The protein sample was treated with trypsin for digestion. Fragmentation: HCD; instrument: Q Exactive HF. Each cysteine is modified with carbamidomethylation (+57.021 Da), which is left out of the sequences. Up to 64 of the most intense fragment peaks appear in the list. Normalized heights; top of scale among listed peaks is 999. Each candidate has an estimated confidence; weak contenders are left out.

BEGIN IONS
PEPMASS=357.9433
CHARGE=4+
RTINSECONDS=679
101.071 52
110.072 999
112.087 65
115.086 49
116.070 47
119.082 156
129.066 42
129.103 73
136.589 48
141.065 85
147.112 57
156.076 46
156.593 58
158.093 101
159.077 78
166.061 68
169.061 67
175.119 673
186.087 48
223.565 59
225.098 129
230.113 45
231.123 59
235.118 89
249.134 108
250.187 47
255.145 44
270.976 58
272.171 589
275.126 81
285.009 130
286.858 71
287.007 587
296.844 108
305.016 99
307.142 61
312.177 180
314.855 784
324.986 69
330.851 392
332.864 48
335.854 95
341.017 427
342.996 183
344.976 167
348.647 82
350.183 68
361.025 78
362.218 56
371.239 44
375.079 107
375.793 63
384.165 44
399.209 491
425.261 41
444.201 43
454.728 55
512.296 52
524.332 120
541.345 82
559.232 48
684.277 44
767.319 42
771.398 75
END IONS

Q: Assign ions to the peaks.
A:
- y1 +K, 147.112
- y2 +C, 307.142
- y3 +H, 444.201
- y4 +D, 559.232
- y5 2+ +H, 348.647
- y6 +A, 767.319
- y6 2+, 384.165
- y1-H2O, 129.103
- b2-NH3, 249.134
- b3-NH3, 362.218
- imm(H), 110.072

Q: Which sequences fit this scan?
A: KHIALVAHDHCK - near certain

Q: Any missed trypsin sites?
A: The number of missed sites is 1: after K1.